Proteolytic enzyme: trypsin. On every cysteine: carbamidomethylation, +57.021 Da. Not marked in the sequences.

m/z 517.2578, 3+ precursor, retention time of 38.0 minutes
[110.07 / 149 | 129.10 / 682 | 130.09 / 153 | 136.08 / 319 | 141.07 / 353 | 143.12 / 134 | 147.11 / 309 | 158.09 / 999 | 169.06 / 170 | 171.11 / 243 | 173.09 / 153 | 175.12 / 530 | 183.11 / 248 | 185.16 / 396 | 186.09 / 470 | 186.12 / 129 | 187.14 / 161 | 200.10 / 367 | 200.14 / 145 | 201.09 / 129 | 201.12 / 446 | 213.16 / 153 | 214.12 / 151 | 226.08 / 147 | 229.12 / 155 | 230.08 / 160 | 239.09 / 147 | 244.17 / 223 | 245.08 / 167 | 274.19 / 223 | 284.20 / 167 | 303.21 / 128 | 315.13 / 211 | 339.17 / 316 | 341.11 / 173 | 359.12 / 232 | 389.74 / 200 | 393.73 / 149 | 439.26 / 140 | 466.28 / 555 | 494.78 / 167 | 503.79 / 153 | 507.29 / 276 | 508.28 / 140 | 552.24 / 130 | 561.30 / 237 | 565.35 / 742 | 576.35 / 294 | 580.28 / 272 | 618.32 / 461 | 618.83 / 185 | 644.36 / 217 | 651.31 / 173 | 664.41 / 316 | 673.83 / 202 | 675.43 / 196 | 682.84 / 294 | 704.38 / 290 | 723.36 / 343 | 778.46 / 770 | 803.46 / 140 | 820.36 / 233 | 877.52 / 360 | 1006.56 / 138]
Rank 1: NAENDEVNVVYKR
Est. probability: 99%
PTMs: none
Theoretical neutral mass: 1548.7532 Da
Share of listed intensity explained: 54%
Peak assignments:
136.08	immonium Y
158.09	a2
169.06	b2-NH3
173.09	int AE-CO
175.12	y1
186.09	b2
186.12	int VN-CO
201.09	int AE
201.12	int EV-CO
214.12	int VN
229.12	int EV
230.08	int ND
245.08	int DE
303.21	y2
315.13	b3
341.11	int END-H2O
359.12	int END
389.74	y6²⁺
439.26	y7²⁺
466.28	y3
494.78	y8-H2O²⁺
503.79	y8²⁺
561.30	y9²⁺
565.35	y4
618.32	y10²⁺
664.41	y5
673.83	y11-H2O²⁺
682.84	y11²⁺
778.46	y6
877.52	y7